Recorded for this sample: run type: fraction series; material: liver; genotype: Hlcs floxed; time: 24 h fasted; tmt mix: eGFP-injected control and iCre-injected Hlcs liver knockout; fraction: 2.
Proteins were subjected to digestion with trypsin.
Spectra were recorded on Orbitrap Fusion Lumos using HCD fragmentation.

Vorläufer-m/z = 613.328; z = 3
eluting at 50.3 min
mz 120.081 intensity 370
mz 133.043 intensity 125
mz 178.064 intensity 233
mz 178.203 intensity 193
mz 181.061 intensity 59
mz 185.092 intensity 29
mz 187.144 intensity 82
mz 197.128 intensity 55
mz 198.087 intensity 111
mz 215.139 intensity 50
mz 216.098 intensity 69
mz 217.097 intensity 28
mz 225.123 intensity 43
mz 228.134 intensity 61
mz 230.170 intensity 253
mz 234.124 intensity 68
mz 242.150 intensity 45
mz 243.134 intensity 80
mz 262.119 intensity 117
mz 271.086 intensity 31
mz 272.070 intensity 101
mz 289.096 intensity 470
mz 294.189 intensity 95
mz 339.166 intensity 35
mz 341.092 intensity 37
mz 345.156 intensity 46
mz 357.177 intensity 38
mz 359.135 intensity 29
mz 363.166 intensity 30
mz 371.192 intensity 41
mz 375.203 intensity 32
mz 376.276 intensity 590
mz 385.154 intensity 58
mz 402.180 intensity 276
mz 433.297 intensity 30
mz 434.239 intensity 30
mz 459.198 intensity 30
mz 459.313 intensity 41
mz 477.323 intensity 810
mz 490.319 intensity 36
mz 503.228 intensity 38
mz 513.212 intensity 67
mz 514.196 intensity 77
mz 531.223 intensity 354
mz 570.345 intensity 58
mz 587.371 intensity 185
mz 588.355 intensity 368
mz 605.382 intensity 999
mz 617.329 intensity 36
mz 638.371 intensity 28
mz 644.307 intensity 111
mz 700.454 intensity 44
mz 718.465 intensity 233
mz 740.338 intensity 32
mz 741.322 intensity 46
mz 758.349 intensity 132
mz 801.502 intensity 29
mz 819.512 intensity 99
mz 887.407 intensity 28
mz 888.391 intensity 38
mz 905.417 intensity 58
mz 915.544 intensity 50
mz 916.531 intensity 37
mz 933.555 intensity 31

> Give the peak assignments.
605.382 is y3 | 477.323 is y2 | 376.276 is y1 | 289.096 is b2 | 120.081 is immonium F | 588.355 is y3-NH3 | 531.223 is b4 | 402.180 is b3 | 230.170 is whole tag | 718.465 is y4 | 587.371 is y3-H2O | 758.349 is b6 | 133.043 is a1 | 262.119 is internal NF | 644.307 is b5 | 198.087 is internal NT-H2O | 272.070 is b2-NH3 | 819.512 is y5 | 294.189 is y3-H2O++ | 187.144 is internal TL-CO | 243.134 is internal LE | 514.196 is b4-NH3 | 216.098 is internal NT | 234.124 is internal NF-CO | 513.212 is b4-H2O | 228.134 is internal IN | 385.154 is b3-NH3 | 905.417 is b7 | 197.128 is internal TL-H2O | 215.139 is internal TL | 915.544 is y6-H2O | 345.156 is internal FNT-H2O | 741.322 is b6-NH3 | 242.150 is internal QL | 700.454 is y4-H2O | 225.123 is internal LE-H2O | 459.313 is y2-H2O | 371.192 is internal QLE | 888.391 is b7-NH3 | 503.228 is a4 | 357.177 is internal EIN | 916.531 is y6-NH3 | 339.166 is internal EIN-H2O | 740.338 is b6-H2O | 375.203 is internal INF | 933.555 is y6 | 271.086 is b2-H2O | 363.166 is internal FNT | 801.502 is y5-H2O | 887.407 is b7-H2O

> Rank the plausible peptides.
{"C[Carbamidomethyl]QLEINFNTLQTK[TMT6plex]": "99%"}

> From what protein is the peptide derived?
Alpha-actinin-1 (Actn1, Q7TPR4), residues 332 to 344; the same sequence is also encoded elsewhere (other genes: 3).